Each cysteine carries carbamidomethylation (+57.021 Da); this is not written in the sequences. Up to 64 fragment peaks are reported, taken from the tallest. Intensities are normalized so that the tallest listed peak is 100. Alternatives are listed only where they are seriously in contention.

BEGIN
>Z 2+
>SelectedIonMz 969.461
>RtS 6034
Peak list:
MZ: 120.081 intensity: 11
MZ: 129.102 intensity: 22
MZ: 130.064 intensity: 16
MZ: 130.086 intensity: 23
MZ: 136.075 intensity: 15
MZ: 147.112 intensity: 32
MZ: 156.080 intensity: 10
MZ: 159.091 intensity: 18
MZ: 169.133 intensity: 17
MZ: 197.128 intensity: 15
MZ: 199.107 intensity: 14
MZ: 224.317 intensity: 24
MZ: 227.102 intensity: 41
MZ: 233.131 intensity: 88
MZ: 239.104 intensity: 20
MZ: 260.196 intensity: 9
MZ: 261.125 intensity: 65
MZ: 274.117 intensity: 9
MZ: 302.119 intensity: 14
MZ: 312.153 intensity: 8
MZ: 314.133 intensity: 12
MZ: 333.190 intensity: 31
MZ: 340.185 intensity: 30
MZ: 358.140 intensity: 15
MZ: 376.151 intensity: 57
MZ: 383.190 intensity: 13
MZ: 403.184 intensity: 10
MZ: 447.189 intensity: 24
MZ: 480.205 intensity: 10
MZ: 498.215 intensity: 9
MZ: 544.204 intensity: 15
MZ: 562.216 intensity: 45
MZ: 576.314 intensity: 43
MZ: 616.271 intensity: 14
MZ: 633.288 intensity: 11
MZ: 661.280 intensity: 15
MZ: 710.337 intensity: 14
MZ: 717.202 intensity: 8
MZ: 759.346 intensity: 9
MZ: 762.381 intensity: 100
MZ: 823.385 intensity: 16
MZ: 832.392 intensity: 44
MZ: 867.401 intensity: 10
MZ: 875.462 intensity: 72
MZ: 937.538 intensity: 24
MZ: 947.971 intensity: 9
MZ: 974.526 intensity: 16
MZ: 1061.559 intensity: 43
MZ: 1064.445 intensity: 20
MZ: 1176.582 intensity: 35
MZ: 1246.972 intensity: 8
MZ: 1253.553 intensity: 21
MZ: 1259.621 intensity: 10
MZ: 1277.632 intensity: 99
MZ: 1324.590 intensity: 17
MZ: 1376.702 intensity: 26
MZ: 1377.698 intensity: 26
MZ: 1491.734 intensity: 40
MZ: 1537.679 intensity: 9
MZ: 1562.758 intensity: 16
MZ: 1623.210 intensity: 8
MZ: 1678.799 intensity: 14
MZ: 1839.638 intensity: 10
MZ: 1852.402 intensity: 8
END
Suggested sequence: M(+15.99)LDADVTDSVIGEGCVIK (99%)
PTMs: oxidation on M1; Calculated monoisotopic mass: 1936.9122 Da; Intensity explained: 64%; Neutral mass: 1936.907 Da
Assignments: y1 = 147.112, y2 = 260.196, y5 = 576.314, y7 = 762.381, y8 = 875.462, y9 = 974.526, y10 = 1061.559, y11 = 1176.582, y12 = 1277.632, y13 = 1376.702, y14 = 1491.734, y15 = 1562.758, b2 = 261.125, b3 = 376.151, b4 = 447.189, b5 = 562.216, b6 = 661.280, y1-18 = 129.102, y1-17 = 130.086, y12-18 = 1259.621, b2-64 = 197.128, b3-64 = 312.153, b3-18 = 358.140, b4-64 = 383.190, b5-64 = 498.215, b5-18 = 544.204, a2 = 233.131, a6 = 633.288, y13 M+1 = 1377.698

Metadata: Conditions of this sample: organism: Arabidopsis thaliana; strain: Col-0; material: purified chloroplasts from rosette leaves; time: about 9 weeks after sowing; medium: potting mix, short day (10 h light); extract: PreOmics iST lysis, S-trap tryptic digest. Digested with trypsin. Instrument: Q Exactive HF; fragmentation: HCD.